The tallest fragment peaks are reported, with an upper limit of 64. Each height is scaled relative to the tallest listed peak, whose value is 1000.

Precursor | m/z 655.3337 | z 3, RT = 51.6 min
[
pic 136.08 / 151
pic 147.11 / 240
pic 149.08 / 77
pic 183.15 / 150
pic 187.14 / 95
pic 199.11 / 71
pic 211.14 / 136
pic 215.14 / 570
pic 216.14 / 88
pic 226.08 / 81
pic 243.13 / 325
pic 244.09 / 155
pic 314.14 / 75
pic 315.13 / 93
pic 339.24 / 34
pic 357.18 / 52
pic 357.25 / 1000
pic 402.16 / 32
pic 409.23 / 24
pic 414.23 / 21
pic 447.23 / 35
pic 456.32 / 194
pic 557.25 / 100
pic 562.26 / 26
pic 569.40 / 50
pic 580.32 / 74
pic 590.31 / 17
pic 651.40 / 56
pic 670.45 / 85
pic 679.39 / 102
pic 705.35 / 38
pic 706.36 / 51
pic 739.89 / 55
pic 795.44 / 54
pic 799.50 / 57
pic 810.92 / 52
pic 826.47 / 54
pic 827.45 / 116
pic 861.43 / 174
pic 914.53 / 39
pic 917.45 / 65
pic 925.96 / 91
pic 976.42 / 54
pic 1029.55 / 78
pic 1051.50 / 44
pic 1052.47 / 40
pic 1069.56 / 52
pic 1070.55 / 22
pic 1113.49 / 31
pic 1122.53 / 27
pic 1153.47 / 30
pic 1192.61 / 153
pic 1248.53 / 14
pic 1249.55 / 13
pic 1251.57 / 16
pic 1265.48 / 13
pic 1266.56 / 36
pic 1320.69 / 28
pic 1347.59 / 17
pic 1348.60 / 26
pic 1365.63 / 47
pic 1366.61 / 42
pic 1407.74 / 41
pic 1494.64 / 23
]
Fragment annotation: 147.11 -> y1 | 357.25 -> y3 | 456.32 -> y4 | 569.40 -> y5 | 670.45 -> y6 | 799.50 -> y7 | 914.53 -> y8 | 1029.55 -> y9 | 1192.61 -> y10 | 1407.74 -> y12 | 739.89 -> y13++ | 861.43 -> y15++ | 925.96 -> y16++ | 243.13 -> b2 | 357.18 -> b3 | 557.25 -> b5 | 339.24 -> y3-H2O | 917.45 -> b8-H2O | 215.14 -> a2 | 183.15 -> int PL-CO | 211.14 -> int PL | 216.14 -> int SK | 226.08 -> int EN-H2O | 244.09 -> int EN | 315.13 -> int NEA | 402.16 -> int NEAS | 136.08 -> immonium Y
ID: IENEASKYDDETIVPLK
Confidence: 99%
Chemical formula: C86H138N20O32 | Share of listed intensity explained: 73% | Backbone bonds with an ion: 14 of 16 | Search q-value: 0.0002 | Protein's organism: Plasmodium falciparum | Observed mass: 1962.979 Da

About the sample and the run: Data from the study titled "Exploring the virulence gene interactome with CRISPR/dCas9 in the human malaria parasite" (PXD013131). In terms of species, the sample is from Plasmodium falciparum 3D7. Sample conditions: strain: 3D7. Enzymatic digestion was performed using trypsin. The spectra come from Q Exactive HF-X, and fragmentation was by HCD.